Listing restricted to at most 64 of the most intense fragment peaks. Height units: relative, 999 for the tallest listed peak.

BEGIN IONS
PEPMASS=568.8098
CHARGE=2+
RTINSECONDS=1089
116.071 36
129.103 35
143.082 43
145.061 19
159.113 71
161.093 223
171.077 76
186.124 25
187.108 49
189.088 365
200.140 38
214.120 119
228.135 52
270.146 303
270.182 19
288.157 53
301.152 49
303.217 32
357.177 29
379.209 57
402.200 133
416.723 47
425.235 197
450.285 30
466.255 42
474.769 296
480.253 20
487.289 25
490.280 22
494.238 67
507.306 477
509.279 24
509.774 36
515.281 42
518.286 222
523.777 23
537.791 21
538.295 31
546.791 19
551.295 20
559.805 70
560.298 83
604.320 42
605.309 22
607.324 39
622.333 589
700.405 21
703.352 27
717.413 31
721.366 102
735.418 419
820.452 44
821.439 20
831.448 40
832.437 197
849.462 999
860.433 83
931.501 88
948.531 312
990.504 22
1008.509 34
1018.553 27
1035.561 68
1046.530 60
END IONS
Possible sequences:
#1 TSVNLDGFRK (prob. 0.99)
Formula: C49H81N15O16
Calculated monoisotopic mass: 1135.5986 Da
Bond coverage: 9 of 9
From protein: Trigger factor (tig, Q72CE9)
Position in protein: 37-46
Neutral mass: 1135.605 Da
Residues the ladder does not order: none
Peak labels: y2+ at 303.217 | y3+ at 450.285 | y4+ at 507.306 | y5+ at 622.333 | y6+ at 735.418 | y7+ at 849.462 | y7++ at 425.235 | y8+ at 948.531 | y8++ at 474.769 | y9+ at 1035.561 | y9++ at 518.286 | b2+ at 189.088 | b3+ at 288.157 | b4+ at 402.200 | b5+ at 515.281 | b9+ at 990.504 | y1-H2O+ at 129.103 | y4-NH3+ at 490.280 | y5-H2O+ at 604.320 | y5-NH3+ at 605.309 | y6-H2O+ at 717.413 | y7-H2O+ at 831.448 | y7-NH3+ at 832.437 | y7-NH3++ at 416.723 | y8-NH3+ at 931.501 | y8-NH3++ at 466.255 | y9-H2O++ at 509.279 | y9-NH3++ at 509.774 | b2-H2O+ at 171.077 | b3-H2O+ at 270.146 | a2+ at 161.093 | a5+ at 487.289 | p-H2O++ at 559.805 | p-NH3++ at 560.298 | internal-SV-CO at 159.113 | internal-VN-CO at 186.124 | internal-SV at 187.108 | internal-NL-CO at 200.140 | internal-VN at 214.120 | internal-NL at 228.135 | internal-SVN at 301.152

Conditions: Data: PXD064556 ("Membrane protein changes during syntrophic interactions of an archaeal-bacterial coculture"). The study covers Nitratidesulfovibrio vulgaris str. Hildenborough and Methanococcus maripaludis S2. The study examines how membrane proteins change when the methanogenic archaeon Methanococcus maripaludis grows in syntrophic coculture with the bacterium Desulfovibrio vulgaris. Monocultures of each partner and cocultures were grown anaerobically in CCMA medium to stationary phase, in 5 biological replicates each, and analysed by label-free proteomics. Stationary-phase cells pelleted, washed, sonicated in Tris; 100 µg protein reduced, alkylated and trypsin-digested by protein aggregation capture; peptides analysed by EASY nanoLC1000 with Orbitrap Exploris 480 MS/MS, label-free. Proteolytic enzyme: trypsin. Data were collected with HCD fragmentation on Orbitrap Exploris 480.